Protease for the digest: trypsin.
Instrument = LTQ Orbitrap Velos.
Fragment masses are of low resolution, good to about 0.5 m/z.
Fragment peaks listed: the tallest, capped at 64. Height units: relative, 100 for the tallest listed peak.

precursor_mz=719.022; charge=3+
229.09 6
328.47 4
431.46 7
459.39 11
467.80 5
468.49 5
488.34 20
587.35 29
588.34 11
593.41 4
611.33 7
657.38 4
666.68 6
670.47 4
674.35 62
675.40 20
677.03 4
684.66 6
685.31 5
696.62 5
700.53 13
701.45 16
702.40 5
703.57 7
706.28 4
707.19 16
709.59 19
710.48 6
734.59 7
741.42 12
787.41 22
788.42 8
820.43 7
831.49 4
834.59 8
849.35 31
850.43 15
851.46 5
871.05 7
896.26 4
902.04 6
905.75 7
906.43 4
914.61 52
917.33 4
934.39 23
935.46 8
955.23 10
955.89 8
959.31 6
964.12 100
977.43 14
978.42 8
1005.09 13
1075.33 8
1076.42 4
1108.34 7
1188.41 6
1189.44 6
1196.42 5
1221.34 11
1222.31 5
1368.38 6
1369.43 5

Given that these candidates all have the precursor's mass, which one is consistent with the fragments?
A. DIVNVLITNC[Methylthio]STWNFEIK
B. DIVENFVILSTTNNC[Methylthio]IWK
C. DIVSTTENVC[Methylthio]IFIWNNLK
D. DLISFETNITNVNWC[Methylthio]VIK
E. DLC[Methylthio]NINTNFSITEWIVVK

Candidate C, DIVSTTENVC[Methylthio]IFIWNNLK.

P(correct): 99%
Interpreted peaks: 229.09: b2, 467.80: y7^2, 488.34: y4, 611.33: b11^2, 657.38: y5-NH3, 674.35: y5, 675.40: y5 13C, 741.42: b13^2, 787.41: y6, 788.42: y6 13C, 820.43: y13^2, 834.59: b14^2, 871.05: y14^2, 914.61: y15^2, 934.39: y7, 935.46: y7 13C, 955.23: y16-H2O^2, 959.31: b9, 964.12: y16^2, 1005.09: b17^2, 1108.34: b10, 1196.42: y9, 1221.34: b11, 1222.31: b11 13C